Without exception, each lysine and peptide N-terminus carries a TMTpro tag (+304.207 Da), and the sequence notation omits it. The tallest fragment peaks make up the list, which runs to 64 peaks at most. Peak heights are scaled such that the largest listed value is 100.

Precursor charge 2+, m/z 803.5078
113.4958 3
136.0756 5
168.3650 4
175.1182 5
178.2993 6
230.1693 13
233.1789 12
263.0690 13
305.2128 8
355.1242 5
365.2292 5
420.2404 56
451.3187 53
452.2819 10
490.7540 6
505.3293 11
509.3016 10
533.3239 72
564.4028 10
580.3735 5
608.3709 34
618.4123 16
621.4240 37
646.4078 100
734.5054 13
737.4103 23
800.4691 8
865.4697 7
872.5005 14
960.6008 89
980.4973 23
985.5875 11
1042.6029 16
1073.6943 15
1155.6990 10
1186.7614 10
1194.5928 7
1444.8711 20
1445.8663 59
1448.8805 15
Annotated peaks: 451.3187 -> y1 +K, 564.4028 -> y2 +I, 621.4240 -> y3 +G, 734.5054 -> y4 +L, 960.6008 -> y6 +PE, 1073.6943 -> y7 +L, 1186.7614 -> y8 +I, 420.2404 -> b1 +D, 533.3239 -> b2 +I, 646.4078 -> b3 +L, 872.5005 -> b5 +PE, 985.5875 -> b6 +L, 1042.6029 -> b7 +G, 1155.6990 -> b8 +I, 505.3293 -> a2, 618.4123 -> a3, 305.2128 -> tag ion
Interpretation: DILPELGIK
Match confidence: near certain
Also possible: none found
Chemical formula: C62[13C]14H130N12[15N]4O20
Calculated mass: 1604.9998 Da
Intensity explained: 64%
Bond coverage: 7 of 8
Precursor neutral mass: 1605.001 Da
Order taken from the database: P4-E5

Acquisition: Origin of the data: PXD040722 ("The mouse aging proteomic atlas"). The sample comes from Mus musculus. Recorded for this sample: strain: C57BL/6J; genotype: wild type; mixed in run: ages 6, 15, 24 and 30 months. Protein cleavage by trypsin. The mass spectrometer was Orbitrap Fusion Lumos.